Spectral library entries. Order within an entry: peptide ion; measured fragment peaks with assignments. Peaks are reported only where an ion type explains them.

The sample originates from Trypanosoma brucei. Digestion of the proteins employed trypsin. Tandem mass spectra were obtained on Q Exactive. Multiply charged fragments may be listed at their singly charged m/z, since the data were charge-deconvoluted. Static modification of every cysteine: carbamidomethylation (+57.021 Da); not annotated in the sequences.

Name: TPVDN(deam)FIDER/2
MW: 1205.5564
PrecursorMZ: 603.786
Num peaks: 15
102.06 16 immonium E
120.08 38 immonium F
169.13 40 int PV-CO
171.11 43 a2
175.12 53 y1
197.13 21 int PV
199.11 37 b2
298.18 12 b3
304.16 100 y2
312.15 22 int PVD
679.34 71 y5
794.37 71 y6
909.40 97 y7
1008.46 55 y8
1105.51 34 y9
How sure: 99%

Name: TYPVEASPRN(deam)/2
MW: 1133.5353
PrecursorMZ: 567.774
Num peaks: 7
136.08 48 immonium Y
237.12 47 a2
265.12 31 b2
545.27 26 y5
674.31 77 y6
773.39 36 y7
870.43 100 y8
How sure: 90%

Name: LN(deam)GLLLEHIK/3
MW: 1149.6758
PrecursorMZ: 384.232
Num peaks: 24
110.07 28 immonium H
129.10 13 y1-H2O
130.09 12 y1-NH3
145.06 8 int N(deam)G-CO
147.11 19 y1
173.06 13 int N(deam)G
199.18 19 int LL-CO
223.16 15 int HI-CO
227.18 7 int LL
249.10 7 int EH-H2O
251.15 21 int HI
258.15 35 a3
260.20 14 y2
267.11 14 int EH
286.14 52 b3
371.23 17 a4
380.19 49 int LEH
397.26 37 y3
399.23 15 b4
493.28 32 int LLEH
508.29 11 y4-H2O
526.30 42 y4
639.38 100 y5
752.47 90 y6
How sure: 98%